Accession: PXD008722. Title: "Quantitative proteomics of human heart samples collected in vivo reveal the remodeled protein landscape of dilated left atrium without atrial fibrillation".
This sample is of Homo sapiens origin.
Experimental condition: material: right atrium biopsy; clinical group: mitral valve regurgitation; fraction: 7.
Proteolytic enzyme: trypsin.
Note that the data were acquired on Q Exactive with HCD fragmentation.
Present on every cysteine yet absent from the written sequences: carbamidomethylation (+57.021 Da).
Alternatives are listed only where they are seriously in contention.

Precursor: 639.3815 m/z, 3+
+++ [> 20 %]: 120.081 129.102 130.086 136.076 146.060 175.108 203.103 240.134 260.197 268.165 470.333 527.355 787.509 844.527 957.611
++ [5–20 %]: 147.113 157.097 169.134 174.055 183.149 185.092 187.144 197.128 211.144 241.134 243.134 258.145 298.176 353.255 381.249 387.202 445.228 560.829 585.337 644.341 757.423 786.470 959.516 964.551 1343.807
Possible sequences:
1. TTIEKPVW(+3.99)LGFLGPIIK [probable, 85%]
Modified residues: oxidation to kynurenine on W8; Share of listed intensity explained: 80%; Backbone bonds with an ion: 11 of 16; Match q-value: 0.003; Protein's organism: Homo sapiens; Observed mass: 1915.123 Da
Peak labels:
844.53	y_8
527.36	y_5
129.10	y_1-H2O
120.08	imm. F
175.11	a_2
130.09	y_1-NH3
203.10	b_2
957.61	y_9
787.51	y_7
240.13	int(EK-H2O)
260.20	y_2
470.33	y_4
268.17	int(LGP)
298.18	b_3-H2O
1343.81	y_12
147.11	y_1
387.20	int(PVW(+3.99))
185.09	b_2-H2O
959.52	b_8
197.13	int(PV)
445.23	b_4
187.14	y_3++
381.25	int(LGPI)
183.15	int(PI-CO)
258.15	int(EK)
169.13	int(PV-CO)
211.14	int(PI)
243.13	int(IE)